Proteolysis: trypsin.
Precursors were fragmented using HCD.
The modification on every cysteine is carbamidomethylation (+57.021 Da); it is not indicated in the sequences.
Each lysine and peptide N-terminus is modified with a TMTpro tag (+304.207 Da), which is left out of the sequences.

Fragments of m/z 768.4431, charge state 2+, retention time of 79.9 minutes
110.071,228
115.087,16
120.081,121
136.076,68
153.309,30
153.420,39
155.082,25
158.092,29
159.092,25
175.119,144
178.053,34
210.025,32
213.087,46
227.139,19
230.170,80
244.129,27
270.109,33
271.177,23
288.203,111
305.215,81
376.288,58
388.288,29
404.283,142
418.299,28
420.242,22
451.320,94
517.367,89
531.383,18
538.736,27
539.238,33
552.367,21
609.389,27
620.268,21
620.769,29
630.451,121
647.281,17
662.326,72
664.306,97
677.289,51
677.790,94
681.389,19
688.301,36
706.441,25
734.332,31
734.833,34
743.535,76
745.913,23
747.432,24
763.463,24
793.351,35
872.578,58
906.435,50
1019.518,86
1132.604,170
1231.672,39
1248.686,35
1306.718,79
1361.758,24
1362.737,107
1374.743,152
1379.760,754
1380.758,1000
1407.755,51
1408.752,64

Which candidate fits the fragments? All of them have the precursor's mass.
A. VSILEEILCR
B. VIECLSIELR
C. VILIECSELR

Option C. Matched b and y ions: 4 for A, 8 for B and 14 for C.

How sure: firm
Labelled peaks: 175.119 [y1] | 288.203 [y2] | 664.306 [y5] | 793.351 [y6] | 906.435 [y7] | 1019.518 [y8] | 1132.604 [y9] | 404.283 [b1] | 517.367 [b2] | 630.451 [b3] | 743.535 [b4] | 872.578 [b5] | 1248.686 [b8] | 1361.758 [b9] | 158.092 [y1-NH3] | 271.177 [y2-NH3] | 647.281 [y5-NH3] | 376.288 [a1] | 305.215 [intact tag]